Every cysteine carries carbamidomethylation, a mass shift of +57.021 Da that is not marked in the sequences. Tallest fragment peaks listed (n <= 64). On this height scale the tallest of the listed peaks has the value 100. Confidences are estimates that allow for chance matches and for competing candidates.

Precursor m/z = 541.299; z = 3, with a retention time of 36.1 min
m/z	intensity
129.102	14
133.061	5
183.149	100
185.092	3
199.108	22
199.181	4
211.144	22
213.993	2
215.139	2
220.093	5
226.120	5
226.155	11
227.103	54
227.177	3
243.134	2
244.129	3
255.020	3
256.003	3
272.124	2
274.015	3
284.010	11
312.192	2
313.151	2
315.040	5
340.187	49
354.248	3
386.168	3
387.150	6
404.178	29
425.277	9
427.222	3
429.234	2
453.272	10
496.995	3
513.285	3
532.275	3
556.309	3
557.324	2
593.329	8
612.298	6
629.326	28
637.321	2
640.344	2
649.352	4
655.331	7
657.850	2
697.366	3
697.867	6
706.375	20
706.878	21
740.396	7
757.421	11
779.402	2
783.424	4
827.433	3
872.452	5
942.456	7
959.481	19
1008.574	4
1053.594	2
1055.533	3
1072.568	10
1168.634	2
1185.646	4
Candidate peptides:
* PLPELLSDKPKPSSN, probability 98%
Chemical formula: C72H120N18O24; Calculated mass: 1620.8723 Da; Matched intensity: 84%; Bond coverage: 12 of 14; Species: Homo sapiens; Observed mass: 1620.875 Da; Residues the ladder does not order: P1-L2, P12-S13
Fragment ions:
183.149	a_2
227.103	internal-PE
340.187	internal-LPE
404.178	y_4
629.326	y_6
199.108	internal-PE-CO
211.144	b_2
706.878	y_13 2+ isotope
706.375	y_13 2+
959.481	y_9
757.421	y_7
226.155	internal-KP
453.272	internal-LPEL
1072.568	y_10
593.329	y_11 2+
655.331	internal-PELLSD
942.456	y_9-NH3
740.396	y_7-NH3
697.867	y_13-NH3 2+
387.150	y_4-NH3
612.298	y_6-NH3
872.452	y_8
220.093	y_2
133.061	y_1
1185.646	y_11
199.181	internal-LL-CO
1055.533	y_10-NH3
697.366	y_13-H2O 2+
185.092	internal-PS
227.177	internal-LL
354.248	internal-KPK
386.168	y_4-H2O
244.129	internal-DK
532.275	y_5
657.850	y_12 2+
429.234	internal-LLSD
272.124	internal-PSS
215.139	internal-EL-CO
243.134	internal-EL

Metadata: Sample source (organism): Homo sapiens. The peptide ions were fragmented by HCD.